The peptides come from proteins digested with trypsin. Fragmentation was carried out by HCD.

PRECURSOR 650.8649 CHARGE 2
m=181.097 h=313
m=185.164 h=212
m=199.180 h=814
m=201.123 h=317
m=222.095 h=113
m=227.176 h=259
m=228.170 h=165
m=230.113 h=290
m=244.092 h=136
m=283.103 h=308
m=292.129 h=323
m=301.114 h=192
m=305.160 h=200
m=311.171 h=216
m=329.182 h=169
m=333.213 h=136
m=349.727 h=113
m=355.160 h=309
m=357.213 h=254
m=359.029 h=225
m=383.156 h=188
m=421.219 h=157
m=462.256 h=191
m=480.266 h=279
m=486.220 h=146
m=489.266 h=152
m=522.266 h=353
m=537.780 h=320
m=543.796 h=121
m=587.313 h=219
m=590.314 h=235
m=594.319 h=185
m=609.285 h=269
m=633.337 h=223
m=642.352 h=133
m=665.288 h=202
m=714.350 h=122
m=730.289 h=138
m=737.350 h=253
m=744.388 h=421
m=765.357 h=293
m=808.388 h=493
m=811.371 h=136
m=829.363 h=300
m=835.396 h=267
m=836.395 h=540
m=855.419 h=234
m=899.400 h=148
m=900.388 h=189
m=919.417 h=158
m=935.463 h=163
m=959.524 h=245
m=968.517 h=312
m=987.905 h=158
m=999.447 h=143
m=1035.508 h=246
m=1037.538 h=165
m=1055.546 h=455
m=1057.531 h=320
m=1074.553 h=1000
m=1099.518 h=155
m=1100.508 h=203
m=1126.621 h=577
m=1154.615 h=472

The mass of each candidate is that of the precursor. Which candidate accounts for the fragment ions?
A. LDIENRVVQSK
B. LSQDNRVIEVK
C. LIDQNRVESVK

(C)

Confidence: high
Fragment assignments:
333.213,y_3
462.256,y_4
959.524,y_8
480.266,y_8++
1074.553,y_9
537.780,y_9++
594.319,y_10++
227.176,b_2
968.517,b_8
1055.546,b_9
1154.615,b_10
228.170,y_2-H2O
1057.531,y_9-NH3
1037.538,b_9-H2O
199.180,a_2
1126.621,a_10
642.352,precursor-NH3++